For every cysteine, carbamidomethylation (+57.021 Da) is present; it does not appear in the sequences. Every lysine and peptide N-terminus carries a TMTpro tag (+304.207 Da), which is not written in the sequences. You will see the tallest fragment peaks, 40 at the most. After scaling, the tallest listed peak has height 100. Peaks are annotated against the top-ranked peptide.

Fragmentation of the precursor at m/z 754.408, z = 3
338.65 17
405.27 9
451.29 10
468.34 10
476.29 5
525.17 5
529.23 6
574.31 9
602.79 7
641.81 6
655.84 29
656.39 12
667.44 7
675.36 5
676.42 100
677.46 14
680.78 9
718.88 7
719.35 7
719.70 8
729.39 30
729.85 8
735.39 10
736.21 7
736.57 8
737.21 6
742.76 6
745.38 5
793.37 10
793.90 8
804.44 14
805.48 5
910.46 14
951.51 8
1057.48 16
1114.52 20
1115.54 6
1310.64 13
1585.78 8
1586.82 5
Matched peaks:
m/z 338.65: y3 2+ or b3-H2O 2+
m/z 451.29: y1
m/z 468.34: b1
m/z 476.29: y5 2+
m/z 529.23: b6 2+
m/z 574.31: y7 2+
m/z 602.79: y8 2+
m/z 655.84: b9 2+
m/z 667.44: y9-H2O 2+
m/z 676.42: y3
m/z 677.46: y3 isotope
m/z 729.39: b10 2+
m/z 793.37: b11 2+
m/z 804.44: y4
m/z 805.48: y4 isotope
m/z 910.46: b5
m/z 951.51: y5
m/z 1057.48: b6
m/z 1114.52: b7
m/z 1115.54: b7 isotope
m/z 1310.64: b9
m/z 1585.78: b11
m/z 1586.82: b11 isotope
Best match: YPESEFGPVFQPQK - 99%
Modified residues: only the fixed ones
Formula: C94[13C]14H159N19[15N]4O29
Theoretical neutral mass: 2260.2025 Da
Intensity explained: 74%
Bond coverage: 8 of 13
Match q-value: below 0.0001
Precursor neutral mass: 2260.202 Da

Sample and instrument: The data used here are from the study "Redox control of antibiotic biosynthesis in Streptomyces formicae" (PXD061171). The origin of the sample is Streptomyces formicae. The sample: material: whole-cell biomass; medium: SFM agar; time: 5 days growth. Enzyme: trypsin. Mass spectrometer: Orbitrap Eclipse. Fragmentation method: CID. Low-resolution MS/MS; allow 0.5 m/z on fragment masses.